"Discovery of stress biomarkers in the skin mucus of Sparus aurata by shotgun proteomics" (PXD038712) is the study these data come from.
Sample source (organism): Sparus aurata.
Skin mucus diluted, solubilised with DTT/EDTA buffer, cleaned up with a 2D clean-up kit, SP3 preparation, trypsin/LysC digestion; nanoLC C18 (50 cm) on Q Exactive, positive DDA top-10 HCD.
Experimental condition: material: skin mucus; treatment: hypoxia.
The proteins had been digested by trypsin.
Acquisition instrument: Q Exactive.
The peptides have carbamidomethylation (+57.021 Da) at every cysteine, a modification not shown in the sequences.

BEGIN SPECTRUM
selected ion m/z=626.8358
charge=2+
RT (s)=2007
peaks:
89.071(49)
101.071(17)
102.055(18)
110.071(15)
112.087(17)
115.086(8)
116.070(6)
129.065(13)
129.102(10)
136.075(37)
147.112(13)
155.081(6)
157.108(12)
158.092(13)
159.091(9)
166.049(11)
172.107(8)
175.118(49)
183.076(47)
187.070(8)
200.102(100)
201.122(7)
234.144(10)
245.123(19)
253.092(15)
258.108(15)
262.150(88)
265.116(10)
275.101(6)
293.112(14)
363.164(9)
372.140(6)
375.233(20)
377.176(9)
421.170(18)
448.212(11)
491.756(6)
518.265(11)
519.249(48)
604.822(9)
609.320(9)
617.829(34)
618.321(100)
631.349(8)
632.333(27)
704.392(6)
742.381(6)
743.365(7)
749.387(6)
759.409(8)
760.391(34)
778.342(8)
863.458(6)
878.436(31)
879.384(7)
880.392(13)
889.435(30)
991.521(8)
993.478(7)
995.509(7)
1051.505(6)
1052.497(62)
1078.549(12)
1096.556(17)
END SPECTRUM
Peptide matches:
1. RTYQSLEISR	99%
Elemental formula: C53H89N17O18
Calculated mass: 1251.6571 Da
Protein match: Keratin 99 (LOC115581206, A0A671TU92)
Protein positions: 388-397
Protein's organism: Sparus aurata
Observed mass: 1251.657 Da
Fragment annotation: 618.32 (prec-NH3^2) | 262.15 (y2) | 175.12 (y1) | 136.08 (immonium Y) | 617.83 (prec-H2O^2) | 878.44 (b7) | 375.23 (y3) | 245.12 (y2-NH3) | 102.06 (immonium E) | 101.07 (immonium Q) | 1096.56 (y9) | 112.09 (immonium R-NH3) | 158.09 (y1-NH3) | 157.11 (y1-H2O) | 1078.55 (b9) | 991.52 (b8) | 995.51 (y8) | 749.39 (b6) | 704.39 (y6)